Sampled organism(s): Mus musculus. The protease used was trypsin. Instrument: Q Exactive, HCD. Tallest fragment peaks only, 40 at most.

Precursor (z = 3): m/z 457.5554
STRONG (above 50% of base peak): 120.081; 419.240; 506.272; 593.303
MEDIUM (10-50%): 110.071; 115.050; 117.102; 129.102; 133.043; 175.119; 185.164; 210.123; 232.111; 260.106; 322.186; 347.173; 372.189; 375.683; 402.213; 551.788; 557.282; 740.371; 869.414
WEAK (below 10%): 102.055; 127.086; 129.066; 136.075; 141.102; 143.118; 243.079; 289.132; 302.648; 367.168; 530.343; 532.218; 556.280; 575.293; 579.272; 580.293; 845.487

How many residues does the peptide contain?
Peptide length = 10 residues.

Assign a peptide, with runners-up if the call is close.
VC(cam)K(gg)EFSSPFR
Estimated probability: 0.99

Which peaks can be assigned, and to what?
ion	m/z
Imm-E	102.055
Imm-F	120.081
Imm-C(cam)	133.043
y1	175.119
y3^2+	210.123
a2	232.111
b2	260.106
y2	322.186
internal K(gg)E	372.189
y3-17	402.213
y3	419.240
y4	506.272
internal C(cam)K(gg)E	532.218
y8^2+	556.280
y5-18	575.293
y5	593.303
y6	740.371
y7	869.414

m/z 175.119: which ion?
m/z: 175.119 | Ion: y1 | Description: the last residue (R), charge 1+